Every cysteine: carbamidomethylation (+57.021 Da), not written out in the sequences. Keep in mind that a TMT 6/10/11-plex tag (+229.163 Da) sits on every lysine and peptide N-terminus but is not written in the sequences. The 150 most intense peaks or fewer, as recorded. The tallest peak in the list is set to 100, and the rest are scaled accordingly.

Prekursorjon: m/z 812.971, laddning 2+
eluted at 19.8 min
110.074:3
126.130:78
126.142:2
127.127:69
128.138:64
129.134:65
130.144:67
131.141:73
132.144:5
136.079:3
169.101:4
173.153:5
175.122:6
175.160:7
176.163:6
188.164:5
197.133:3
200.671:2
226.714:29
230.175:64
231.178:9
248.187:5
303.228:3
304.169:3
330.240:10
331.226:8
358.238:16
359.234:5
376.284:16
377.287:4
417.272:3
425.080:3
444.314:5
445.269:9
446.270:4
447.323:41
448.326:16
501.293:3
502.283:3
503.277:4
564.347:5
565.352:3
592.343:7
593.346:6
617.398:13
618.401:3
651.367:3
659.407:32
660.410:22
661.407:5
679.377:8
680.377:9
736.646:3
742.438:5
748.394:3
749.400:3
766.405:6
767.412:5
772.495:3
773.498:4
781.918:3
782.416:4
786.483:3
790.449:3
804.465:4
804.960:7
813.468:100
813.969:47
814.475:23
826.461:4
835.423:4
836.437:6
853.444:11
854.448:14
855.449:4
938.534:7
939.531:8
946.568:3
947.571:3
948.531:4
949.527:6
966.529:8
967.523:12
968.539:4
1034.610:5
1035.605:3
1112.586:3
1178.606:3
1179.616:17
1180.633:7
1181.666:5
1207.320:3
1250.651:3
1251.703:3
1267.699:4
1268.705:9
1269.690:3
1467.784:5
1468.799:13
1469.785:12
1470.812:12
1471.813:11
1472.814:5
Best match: QSFSSSLPDAK
Confidence in the match: near certain
Modifications: only the fixed ones | Calculated monoisotopic mass: 1623.8874 Da | Bonds covered: 9 of 10 | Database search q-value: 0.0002 | Precursor neutral mass: 1623.927 Da
Assignments:
  126.130 reporter
  127.127 reporter
  128.138 reporter
  129.134 reporter
  130.144 reporter
  131.141 reporter
  132.144 reporter iso1
  230.175 cleaved tag
  231.178 cleaved tag iso1
  330.240 a1
  358.238 b1
  376.284 y1
  377.287 y1 iso1
  417.272 a2
  445.269 b2
  446.270 b2 iso1
  447.323 y2
  448.326 y2 iso1
  564.347 a3
  565.352 a3 iso1
  592.343 b3
  593.346 b3 iso1
  659.407 y4
  660.410 y4 iso1
  661.407 y4 iso2
  679.377 b4
  748.394 b5-H2O
  749.400 b5-H2O iso1
  766.405 b5
  767.412 b5 iso1
  772.495 y5
  804.465 precursor-NH3^2+
  804.960 precursor-NH3^2+ iso1
  835.423 b6-H2O
  853.444 b6
  938.534 a7
  939.531 a7 iso1
  946.568 y7
  947.571 y7 iso1
  948.531 b7-H2O
  966.529 b7
  1178.606 b9
  1267.699 y10

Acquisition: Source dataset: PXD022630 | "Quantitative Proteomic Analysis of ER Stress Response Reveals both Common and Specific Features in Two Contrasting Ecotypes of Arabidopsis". The sample was obtained from Arabidopsis thaliana. Sample conditions: material: whole seedlings. Enzyme: trypsin. Instrument: Q Exactive, HCD.